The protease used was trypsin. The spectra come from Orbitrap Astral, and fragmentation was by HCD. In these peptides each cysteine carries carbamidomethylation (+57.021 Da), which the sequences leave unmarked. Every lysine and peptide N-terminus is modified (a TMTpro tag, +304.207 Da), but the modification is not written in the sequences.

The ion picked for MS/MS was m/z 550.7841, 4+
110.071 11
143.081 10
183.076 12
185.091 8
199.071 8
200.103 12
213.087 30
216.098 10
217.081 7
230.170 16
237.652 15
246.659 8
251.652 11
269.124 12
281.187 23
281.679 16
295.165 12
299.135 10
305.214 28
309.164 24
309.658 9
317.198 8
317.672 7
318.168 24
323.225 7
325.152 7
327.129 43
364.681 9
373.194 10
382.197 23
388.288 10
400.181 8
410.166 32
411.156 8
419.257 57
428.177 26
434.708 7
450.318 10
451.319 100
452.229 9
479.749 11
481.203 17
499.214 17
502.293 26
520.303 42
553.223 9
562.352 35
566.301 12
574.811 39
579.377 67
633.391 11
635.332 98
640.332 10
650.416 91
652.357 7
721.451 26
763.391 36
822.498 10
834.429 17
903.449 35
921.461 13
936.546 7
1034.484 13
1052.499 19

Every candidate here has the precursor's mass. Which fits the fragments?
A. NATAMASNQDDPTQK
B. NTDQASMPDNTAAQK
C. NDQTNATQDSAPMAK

Pick B, NTDQASMPDNTAAQK.

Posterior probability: 99%
Explained peaks:
451.319	y1
579.377	y2
650.416	y3
721.451	y4
822.498	y5
936.546	y6
574.811	y8²⁺
640.332	y9²⁺
419.257	b1
520.303	b2
635.332	b3
763.391	b4
834.429	b5
921.461	b6
1052.499	b7
562.352	y2-NH3
281.679	y2-NH3²⁺
633.391	y3-NH3
317.198	y3-NH3²⁺
566.301	y8-NH3²⁺
502.293	b2-H2O
903.449	b6-H2O
1034.484	b7-H2O
143.081	int. AA
185.091	int. PD-CO
199.071	int. TD-H2O
200.103	int. QA
213.087	int. PD
216.098	int. NT
217.081	int. TD
327.129	int. PDN
428.177	int. PDNT
499.214	int. PDNTA
305.214	whole tag